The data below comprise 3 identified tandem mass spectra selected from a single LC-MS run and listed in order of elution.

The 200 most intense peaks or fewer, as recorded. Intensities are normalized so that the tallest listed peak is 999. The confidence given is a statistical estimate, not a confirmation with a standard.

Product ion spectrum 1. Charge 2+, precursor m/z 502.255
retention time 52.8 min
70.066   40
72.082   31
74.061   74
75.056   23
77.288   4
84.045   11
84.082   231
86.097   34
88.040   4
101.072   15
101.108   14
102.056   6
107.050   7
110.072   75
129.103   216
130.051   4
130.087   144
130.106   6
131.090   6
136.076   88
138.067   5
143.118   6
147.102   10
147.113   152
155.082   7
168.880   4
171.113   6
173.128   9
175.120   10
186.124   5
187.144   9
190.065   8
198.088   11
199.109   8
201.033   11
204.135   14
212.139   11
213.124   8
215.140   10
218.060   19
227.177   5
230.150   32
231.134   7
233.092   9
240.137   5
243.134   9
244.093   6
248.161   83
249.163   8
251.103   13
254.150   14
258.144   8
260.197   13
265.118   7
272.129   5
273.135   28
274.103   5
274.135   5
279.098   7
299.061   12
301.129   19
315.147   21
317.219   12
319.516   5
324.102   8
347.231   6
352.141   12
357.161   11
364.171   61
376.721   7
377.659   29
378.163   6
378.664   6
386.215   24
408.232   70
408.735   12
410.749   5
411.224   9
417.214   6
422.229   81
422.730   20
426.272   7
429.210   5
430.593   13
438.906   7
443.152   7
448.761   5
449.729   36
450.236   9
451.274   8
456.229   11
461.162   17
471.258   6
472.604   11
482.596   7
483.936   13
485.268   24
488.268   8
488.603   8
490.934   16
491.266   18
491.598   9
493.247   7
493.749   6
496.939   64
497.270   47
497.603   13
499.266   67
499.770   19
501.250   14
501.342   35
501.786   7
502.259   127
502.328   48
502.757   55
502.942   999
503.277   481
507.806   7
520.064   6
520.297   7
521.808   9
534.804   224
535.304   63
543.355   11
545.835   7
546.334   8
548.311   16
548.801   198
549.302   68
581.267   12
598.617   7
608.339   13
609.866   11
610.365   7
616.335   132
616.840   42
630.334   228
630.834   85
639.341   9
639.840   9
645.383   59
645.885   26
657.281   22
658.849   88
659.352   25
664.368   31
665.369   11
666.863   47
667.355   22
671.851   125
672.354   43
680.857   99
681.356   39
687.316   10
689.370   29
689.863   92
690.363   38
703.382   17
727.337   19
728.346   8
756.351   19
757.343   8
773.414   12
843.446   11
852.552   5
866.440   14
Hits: {"HYC(+57.02)PVVTK": "near certain"}
Mods: carbamidomethylation on C3 | Intensity explained: 25% | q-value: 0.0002 | Stretches of unproven order: P4-V5
Peak labels: 70.066 = imm P, 72.082 = imm V, 74.061 = imm T, 84.082 = imm K-NH3, 101.108 = imm K, 110.072 = imm H, 129.103 = y1-H2O, 130.087 = y1-NH3, 130.106 = y1-H2O isotope, 131.090 = y1-NH3 isotope, 136.076 = imm Y, 147.113 = y1, 215.140 = y4-NH3 2+, 230.150 = y2-H2O, 231.134 = y2-NH3, 248.161 = y2, 249.163 = y2 isotope, 273.135 = a2, 274.135 = a2 isotope, 301.129 = b2, 347.231 = y3, 357.161 = int(C(+57.02)PV), 443.152 = b3-H2O, 456.229 = int(C(+57.02)PVV), 461.162 = b3, 493.247 = parent-H2O 2+, 493.749 = parent-H2O 2+ isotope, 502.259 = parent 2+, 502.757 = parent 2+ isotope, 543.355 = y5, 657.281 = b5, 703.382 = y6, 756.351 = b6, 866.440 = y7

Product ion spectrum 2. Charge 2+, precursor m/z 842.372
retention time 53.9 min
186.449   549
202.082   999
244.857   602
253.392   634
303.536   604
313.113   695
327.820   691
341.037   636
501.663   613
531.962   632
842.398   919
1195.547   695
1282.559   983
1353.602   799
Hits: {"NSEASSTDNSLENSTK": "very likely"}
Mods: none | Intensity explained: 41% | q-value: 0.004 | Stretches of unproven order: N1-S2, S6-K16
Peak labels: 202.082 = b2, 313.113 = b3-H2O, 1195.547 = y11, 1282.559 = y12, 1353.602 = y13

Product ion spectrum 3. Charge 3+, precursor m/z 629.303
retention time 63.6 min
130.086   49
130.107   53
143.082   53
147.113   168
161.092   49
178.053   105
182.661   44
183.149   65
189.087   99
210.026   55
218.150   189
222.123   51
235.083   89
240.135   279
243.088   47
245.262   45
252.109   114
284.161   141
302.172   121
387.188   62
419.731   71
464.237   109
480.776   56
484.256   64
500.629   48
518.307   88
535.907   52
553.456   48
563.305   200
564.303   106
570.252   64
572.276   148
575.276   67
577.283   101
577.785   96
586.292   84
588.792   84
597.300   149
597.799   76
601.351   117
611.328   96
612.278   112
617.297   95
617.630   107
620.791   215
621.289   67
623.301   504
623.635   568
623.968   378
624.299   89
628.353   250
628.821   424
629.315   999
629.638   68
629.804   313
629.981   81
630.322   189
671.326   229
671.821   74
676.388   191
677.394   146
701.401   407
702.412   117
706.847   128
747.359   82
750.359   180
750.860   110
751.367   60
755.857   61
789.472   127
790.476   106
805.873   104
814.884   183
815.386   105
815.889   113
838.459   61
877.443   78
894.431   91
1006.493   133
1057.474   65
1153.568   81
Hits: {"EKESASTGEEHPSWIAK": "near certain"}
Mods: none | Intensity explained: 41% | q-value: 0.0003 | Stretches of unproven order: S6-T7, G8-E9, P12-I15
Peak labels: 130.086 = y1-NH3, 147.113 = y1, 161.092 = int(ST-CO), 189.087 = int(ST), 218.150 = y2, 240.135 = b2-H2O, 387.188 = b3, 419.731 = y7 2+, 484.256 = y8 2+, 577.283 = y10 2+, 577.785 = y10 2+ isotope, 586.292 = y16 3+, 623.301 = parent-H2O 3+, 623.635 = parent-H2O 3+ isotope, 623.968 = parent-H2O 3+ 2nd isotope, 624.299 = parent-H2O 3+ 3rd isotope, 671.326 = y12 2+, 671.821 = y12 2+ isotope, 701.401 = y6, 706.847 = y13 2+, 750.359 = y14 2+, 750.860 = y14 2+ isotope, 751.367 = y14 2+ 2nd isotope, 805.873 = y15-H2O 2+, 814.884 = y15 2+, 815.386 = y15 2+ isotope, 815.889 = y15 2+ 2nd isotope, 838.459 = y7, 1153.568 = y10

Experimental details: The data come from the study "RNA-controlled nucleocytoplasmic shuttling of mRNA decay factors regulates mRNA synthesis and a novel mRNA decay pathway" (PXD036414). Species sampled: Saccharomyces cerevisiae. The study asks how nucleocytoplasmic shuttling of the yeast mRNA decay factor Xrn1, imported by the karyopherin Kap120 through two nuclear localization sequences, controls mRNA synthesis and decay. Proteomics runs profile the interactome of FLAG-tagged Xrn1 purified from yeast. The sample: treatment: anti-FLAG pull-down (bait Xrn1-FLAG); extract: SDS-PAGE in-gel tryptic digest. The digest was prepared with trypsin. Fragmentation: HCD; instrument: Q Exactive.